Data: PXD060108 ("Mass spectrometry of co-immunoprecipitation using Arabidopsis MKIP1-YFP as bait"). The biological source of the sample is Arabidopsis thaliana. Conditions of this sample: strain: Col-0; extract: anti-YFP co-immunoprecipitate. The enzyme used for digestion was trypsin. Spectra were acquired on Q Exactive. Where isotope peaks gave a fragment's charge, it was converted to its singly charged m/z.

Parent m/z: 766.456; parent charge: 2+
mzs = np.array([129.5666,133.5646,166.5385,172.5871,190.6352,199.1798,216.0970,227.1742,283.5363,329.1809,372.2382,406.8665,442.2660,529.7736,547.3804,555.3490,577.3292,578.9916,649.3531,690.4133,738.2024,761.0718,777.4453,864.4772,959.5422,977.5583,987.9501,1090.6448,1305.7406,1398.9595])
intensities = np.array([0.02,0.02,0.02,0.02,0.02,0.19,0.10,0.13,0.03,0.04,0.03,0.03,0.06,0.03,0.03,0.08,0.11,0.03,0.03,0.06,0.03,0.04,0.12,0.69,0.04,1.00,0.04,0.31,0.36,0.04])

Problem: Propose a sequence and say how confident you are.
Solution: LISQIISSLTTSLR
Confidence: 0.99

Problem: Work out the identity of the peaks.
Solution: a_2 (199.1798), internal SQ (216.0970), b_2 (227.1742), internal ISQ (329.1809), b_4 (442.2660), b_5 (555.3490), y_5 (577.3292), y_6 (690.4133), y_7 (777.4453), y_8 (864.4772), y_9-H2O (959.5422), y_9 (977.5583), y_10 (1090.6448), y_12 (1305.7406)

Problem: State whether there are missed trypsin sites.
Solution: There are none.

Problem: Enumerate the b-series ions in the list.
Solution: b2, b4 and b5.

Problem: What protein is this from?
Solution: Tubulin alpha-5 chain (TUBA5, B9DHQ0), residues 230 to 243 (not unique: other genes encoding it, 1).

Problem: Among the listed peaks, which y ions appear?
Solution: y5, y6, y7, y8, y9, y10 and y12.